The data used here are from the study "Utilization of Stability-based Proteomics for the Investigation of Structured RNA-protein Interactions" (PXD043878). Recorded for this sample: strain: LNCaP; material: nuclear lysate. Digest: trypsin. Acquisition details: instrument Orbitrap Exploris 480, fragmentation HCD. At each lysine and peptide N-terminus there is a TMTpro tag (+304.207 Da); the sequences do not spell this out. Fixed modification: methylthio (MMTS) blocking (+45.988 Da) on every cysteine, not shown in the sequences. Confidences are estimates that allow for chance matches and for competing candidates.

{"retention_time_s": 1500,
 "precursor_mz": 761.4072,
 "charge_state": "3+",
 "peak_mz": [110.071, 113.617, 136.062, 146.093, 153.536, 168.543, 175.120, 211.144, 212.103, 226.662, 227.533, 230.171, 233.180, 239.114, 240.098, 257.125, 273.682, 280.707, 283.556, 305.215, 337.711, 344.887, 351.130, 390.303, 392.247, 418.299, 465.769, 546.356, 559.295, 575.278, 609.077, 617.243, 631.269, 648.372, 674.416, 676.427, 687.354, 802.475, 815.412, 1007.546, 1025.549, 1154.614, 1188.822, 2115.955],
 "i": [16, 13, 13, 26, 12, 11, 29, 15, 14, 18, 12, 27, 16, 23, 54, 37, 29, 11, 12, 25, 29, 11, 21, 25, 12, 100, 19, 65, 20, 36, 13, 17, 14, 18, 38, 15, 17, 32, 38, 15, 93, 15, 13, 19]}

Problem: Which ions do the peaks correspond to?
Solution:
175.120 y1+
211.144 internal PL
257.125 internal QQ
305.215 intact tag
390.303 a1+
418.299 b1+
546.356 b2+
559.295 y4+
674.416 b3+
687.354 y5+
802.475 b4+
815.412 y6+
1025.549 y8+

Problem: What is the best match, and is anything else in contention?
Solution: LQQQQAQQPLQQQQQR
ID confidence: 0.99

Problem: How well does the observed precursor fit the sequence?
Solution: By calculation the m/z is 761.4143, which means an error of -9.4 ppm.

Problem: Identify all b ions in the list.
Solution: b1, b2, b3 and b4.

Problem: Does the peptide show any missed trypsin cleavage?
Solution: No, none.